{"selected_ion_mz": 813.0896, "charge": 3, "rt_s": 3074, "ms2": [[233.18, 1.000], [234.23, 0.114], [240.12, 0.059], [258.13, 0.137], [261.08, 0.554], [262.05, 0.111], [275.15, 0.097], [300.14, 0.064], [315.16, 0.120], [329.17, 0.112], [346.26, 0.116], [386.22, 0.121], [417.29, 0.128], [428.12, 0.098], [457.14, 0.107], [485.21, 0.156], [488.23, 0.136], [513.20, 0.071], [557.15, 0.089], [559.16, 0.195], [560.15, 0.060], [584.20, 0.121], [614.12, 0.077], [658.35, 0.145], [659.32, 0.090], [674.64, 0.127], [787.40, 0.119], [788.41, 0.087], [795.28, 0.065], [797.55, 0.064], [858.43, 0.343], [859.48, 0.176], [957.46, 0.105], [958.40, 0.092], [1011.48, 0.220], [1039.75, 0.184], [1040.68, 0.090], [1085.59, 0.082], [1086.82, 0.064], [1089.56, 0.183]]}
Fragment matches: 275.15 -> y2 +KK, 346.26 -> y3 +A, 488.23 -> y5 +AA, 559.16 -> y6 +A, 658.35 -> y7 +V, 787.40 -> y8 +E, 858.43 -> y9 +A, 957.46 -> y10 +V, 1085.59 -> y11 +Q, 797.55 -> y15^2+, 1039.75 -> y20^2+, 261.08 -> b2 +FI, 258.13 -> y2-17, 329.17 -> y3-17, 233.18 -> a2, 417.29 -> y4 or b4, 1011.48 -> y19^2+ or b19^2+, 560.15 -> y6 M+1, 859.48 -> y9 M+1
Candidate sequences:
* FIVGPC[+57.0215]AVESYEQVAEVAAAAKK 0.99
Modifications: carbamidomethylation on C6 | Chemical formula: C109H173N27O34S | Backbone bonds with an ion: 12 of 22 | Protein: Protein AroA(G) (aroA, P39912) | Residues: 121-143 | Protein's organism: Bacillus subtilis | Measured neutral mass: 2436.247 Da | Order not fixed by the main ion series: F1-I2, G4-V8, E9-E12

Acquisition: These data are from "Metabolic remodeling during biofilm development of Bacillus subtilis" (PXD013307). The sample analysed here came from Bacillus subtilis subsp. subtilis NCIB 3610 = ATCC 6051 = DSM 10. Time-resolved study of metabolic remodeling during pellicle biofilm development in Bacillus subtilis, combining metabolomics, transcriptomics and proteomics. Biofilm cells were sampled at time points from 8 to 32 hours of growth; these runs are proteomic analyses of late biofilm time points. The sample: strain: NCIB 3610; material: pellicle biofilm cells; time: 28 h. Protein digestion was performed with trypsin. Tandem mass spectra were obtained by HCD. Fragment tolerance: 0.5 m/z.